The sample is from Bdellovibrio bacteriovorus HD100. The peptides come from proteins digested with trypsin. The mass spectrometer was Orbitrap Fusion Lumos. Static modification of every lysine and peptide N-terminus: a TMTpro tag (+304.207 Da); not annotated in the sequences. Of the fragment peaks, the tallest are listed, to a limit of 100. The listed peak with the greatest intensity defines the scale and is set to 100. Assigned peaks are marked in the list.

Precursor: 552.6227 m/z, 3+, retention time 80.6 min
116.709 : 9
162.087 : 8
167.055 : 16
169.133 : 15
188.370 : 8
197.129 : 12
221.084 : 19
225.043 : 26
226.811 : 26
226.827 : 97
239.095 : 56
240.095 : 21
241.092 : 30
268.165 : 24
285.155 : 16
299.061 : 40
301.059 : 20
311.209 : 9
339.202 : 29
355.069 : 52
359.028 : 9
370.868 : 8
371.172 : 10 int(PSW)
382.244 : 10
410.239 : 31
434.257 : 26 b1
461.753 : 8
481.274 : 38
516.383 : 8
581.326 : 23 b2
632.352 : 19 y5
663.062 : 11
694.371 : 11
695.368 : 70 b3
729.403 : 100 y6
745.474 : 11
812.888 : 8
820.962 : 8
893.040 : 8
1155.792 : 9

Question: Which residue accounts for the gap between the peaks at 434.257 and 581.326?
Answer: The gap equals 147.069 and corresponds to phenylalanine (F), which has a residue mass of 147.068.

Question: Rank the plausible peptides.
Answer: EFNMTPSWLAR
Estimated probability: 98%

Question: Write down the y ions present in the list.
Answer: y5 and y6.

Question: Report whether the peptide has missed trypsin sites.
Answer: The peptide contains none.

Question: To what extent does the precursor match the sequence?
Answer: A theoretical m/z of 552.6227 puts the error at 0.0 ppm.